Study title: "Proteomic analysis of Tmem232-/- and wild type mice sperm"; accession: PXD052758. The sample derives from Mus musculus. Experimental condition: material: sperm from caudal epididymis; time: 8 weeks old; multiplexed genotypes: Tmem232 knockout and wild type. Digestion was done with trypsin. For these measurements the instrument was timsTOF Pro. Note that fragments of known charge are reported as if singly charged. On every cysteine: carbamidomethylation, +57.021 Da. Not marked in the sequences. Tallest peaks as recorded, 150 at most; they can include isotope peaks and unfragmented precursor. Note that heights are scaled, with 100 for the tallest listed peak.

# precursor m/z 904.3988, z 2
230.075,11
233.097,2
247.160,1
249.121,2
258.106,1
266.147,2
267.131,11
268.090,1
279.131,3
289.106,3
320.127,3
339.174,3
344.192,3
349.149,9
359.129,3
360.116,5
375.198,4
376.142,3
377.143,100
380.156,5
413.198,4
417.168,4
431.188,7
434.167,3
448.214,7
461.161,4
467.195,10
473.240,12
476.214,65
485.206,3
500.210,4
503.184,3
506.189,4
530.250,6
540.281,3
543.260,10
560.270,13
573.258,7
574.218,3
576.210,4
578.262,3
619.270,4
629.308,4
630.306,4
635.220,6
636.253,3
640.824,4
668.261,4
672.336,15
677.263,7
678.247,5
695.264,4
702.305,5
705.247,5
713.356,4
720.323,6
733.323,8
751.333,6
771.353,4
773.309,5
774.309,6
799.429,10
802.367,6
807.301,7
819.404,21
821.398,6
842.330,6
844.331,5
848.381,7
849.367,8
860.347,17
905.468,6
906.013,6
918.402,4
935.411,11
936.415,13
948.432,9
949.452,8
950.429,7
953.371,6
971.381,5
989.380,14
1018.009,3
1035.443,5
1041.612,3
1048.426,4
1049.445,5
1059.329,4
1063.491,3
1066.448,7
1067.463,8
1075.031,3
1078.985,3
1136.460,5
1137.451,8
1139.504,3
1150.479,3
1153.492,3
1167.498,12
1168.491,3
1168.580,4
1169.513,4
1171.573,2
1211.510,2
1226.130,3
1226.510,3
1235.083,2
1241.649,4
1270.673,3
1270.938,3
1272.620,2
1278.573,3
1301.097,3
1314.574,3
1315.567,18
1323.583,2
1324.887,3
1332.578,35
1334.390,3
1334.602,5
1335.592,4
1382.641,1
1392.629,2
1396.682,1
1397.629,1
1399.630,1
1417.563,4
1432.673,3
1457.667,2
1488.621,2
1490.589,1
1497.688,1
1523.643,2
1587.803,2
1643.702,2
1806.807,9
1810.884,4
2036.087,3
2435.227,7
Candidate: NDFVPVFESSSNSMTF
Assignment confidence: 0.99
Modifications: none | Monoisotopic mass: 1806.7771 Da | Error: +3.3 ppm | Matched intensity: 50% | Protein match: CUB and zona pellucida-like domain-containing protein 1 (Cuzd1, P70412) | Species: Mus musculus | Measured neutral mass: 1806.783 Da | Termini: one end was not made by the enzyme
Assignments: b2 at 230.075 | internal MT at 233.097 | y2-H2O at 249.121 | y2 at 267.131 | internal SMT at 320.127 | a3 at 349.149 | b3-H2O at 359.129 | b3-NH3 at 360.116 | b3 at 377.143 | y3-H2O at 380.156 | internal NSMT at 434.167 | a4 at 448.214 | y4-H2O at 467.195 | internal PVFE at 473.240 | b4 at 476.214 | y4 at 485.206 | internal PVFES at 560.270 | b5 at 573.258 | y6-H2O at 668.261 | b6 at 672.336 | y7 at 773.309 | b7-NH3 at 802.367 | b7 at 819.404 | y8-H2O at 842.330 | y8 at 860.347 | b8 at 948.432 | y9-H2O at 971.381 | y9 at 989.380 | y10 at 1136.460 | y12-H2O at 1314.574 | y12-NH3 at 1315.567 | b12 at 1323.583 | y12 at 1332.578 | b13-H2O at 1392.629 | b14-H2O at 1523.643